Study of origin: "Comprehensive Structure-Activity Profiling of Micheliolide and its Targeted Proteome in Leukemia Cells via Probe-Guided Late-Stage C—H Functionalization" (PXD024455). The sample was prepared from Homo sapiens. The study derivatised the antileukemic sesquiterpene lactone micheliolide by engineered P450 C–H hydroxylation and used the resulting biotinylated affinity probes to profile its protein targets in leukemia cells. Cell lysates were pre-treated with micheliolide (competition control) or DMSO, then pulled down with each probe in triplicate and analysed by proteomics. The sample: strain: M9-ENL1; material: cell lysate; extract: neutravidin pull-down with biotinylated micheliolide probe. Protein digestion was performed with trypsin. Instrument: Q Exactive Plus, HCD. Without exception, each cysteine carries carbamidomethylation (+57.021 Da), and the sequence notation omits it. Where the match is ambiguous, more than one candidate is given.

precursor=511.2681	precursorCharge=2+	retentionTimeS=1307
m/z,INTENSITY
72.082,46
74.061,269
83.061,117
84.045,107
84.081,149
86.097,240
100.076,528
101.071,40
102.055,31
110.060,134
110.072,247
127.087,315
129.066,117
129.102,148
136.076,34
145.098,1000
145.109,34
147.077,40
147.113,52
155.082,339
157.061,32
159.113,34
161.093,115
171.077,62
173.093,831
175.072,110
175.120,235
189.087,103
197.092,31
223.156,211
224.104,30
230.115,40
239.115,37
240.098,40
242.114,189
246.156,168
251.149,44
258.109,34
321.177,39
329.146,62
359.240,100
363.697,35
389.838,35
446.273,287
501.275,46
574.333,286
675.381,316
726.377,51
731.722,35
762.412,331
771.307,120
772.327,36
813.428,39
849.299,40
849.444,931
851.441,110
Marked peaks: Imm-T at 74.061, Imm-Q-NH3 at 84.045, Imm-L/I at 86.097, Imm-Q at 101.071, a_2 at 145.098, internal-SS-CO at 147.077, b_2-H2O at 155.082, internal-SS-H2O at 157.061, internal-TS-CO at 161.093, internal-TS-H2O at 171.077, b_2 at 173.093, internal-SS at 175.072, y_1 at 175.120, internal-TS at 189.087, internal-TQ at 230.115, b_3-H2O at 242.114, y_2 at 246.156, b_4-H2O at 329.146, y_3 at 359.240, y_4 at 446.273, y_5 at 574.333, y_6 at 675.381, y_7 at 762.412, y_8 at 849.444
First choice: ATSSTQSLAR 99%
PTMs: none; Monoisotopic mass: 1020.5200 Da; Mass error: +1.6 ppm; Share of listed intensity explained: 68%; Backbone bonds with an ion: 8 of 9; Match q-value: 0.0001; Taxon: Homo sapiens; Precursor neutral mass: 1020.522 Da; Order not fixed by the main ion series: A1-T2